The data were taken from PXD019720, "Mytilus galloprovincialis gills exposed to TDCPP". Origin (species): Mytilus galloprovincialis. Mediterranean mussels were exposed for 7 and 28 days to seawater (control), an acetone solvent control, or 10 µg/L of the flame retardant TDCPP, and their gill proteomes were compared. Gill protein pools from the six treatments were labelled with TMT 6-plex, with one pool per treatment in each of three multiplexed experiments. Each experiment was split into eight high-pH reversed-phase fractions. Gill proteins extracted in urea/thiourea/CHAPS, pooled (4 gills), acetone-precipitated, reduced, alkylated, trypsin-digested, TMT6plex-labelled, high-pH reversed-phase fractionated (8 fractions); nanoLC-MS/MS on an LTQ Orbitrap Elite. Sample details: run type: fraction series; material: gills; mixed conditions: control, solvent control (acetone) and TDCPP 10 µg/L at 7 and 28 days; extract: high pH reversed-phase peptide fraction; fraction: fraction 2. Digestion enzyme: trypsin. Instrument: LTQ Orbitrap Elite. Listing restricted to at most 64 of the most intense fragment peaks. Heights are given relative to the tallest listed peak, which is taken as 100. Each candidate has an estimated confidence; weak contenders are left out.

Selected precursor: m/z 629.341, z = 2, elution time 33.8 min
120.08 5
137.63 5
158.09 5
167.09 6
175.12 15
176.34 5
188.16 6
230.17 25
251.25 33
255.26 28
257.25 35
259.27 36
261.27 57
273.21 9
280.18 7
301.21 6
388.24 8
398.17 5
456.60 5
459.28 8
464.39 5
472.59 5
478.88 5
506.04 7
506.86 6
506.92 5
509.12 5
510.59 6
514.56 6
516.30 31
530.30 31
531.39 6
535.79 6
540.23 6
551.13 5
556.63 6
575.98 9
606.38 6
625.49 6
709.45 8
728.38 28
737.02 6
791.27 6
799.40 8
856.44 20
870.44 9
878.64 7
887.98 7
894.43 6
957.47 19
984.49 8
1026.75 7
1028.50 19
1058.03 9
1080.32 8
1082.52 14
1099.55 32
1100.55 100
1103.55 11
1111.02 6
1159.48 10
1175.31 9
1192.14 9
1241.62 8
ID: [TMT6plex]-ASAGPDQQVR
How sure: high
Competing matches: none close
Mods: a TMT 6/10/11-plex tag on the N-terminus; Formula: C49[13C]4H89N16[15N]O18; Share of listed intensity explained: 28%; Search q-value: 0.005; Residues the ladder does not order: P5-D6
Fragment ions:
530.30: y4
516.30: b4
728.38: b6
230.17: whole tag
856.44: b7
957.47: y9
175.12: y1
273.21: a1
870.44: y8
799.40: y7
459.28: b3
984.49: b8
388.24: b2
301.21: b1
398.17: int(GPDQ)
158.09: y1-NH3